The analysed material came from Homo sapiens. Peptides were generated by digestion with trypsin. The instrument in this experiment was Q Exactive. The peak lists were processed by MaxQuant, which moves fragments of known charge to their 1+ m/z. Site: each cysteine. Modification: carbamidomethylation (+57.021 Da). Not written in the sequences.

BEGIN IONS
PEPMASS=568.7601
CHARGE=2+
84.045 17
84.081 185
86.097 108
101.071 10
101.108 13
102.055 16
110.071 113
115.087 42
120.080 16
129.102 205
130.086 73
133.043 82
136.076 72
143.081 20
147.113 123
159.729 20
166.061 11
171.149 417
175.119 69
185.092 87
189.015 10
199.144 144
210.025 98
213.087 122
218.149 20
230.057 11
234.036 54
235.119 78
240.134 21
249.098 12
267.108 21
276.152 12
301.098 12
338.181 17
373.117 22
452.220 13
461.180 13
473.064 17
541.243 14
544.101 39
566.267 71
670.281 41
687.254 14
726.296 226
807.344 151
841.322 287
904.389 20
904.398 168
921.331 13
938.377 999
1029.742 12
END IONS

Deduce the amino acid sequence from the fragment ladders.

The precursor ion at m/z 568.7601 carries charge 2+, so its neutral mass is 1135.506 Da.

y series, reading in from the C-terminus, initial value water plus a proton (19.018):
y1 175.119: +156.101 = R
y2 338.181: +163.062 = Y
y3 452.220: +114.039 = N
y4 566.267: +114.047 = N
y5 726.296: +160.029 = C(+57.02)
y6 841.322: +115.026 = D
y7 938.377: +97.055 = P
From the final y ion to the full peptide (MH+): 198.14 = tentatively V + V

These singly charged ions give only part of the sequence: <gap 198.14>PDCNNYR.

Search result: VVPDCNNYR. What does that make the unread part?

VV weighs 198.137, for the gap of 198.14.
Whole peptide: calculated 1135.508 Da, measured 1135.506.

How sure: firm, 99%
Ions assigned: y1 +R at 175.119, y2 +Y at 338.181, y3 +N at 452.220, y4 +N at 566.267, y5 +C at 726.296, y6 +D at 841.322, y7 +P at 938.377, b2 +VV at 199.144, y7-NH3(2+) at 461.180, a2 at 171.149, int PD-CO at 185.092, int PD at 213.087, int PDC at 373.117, imm. C(cam) at 133.043, imm. Y at 136.076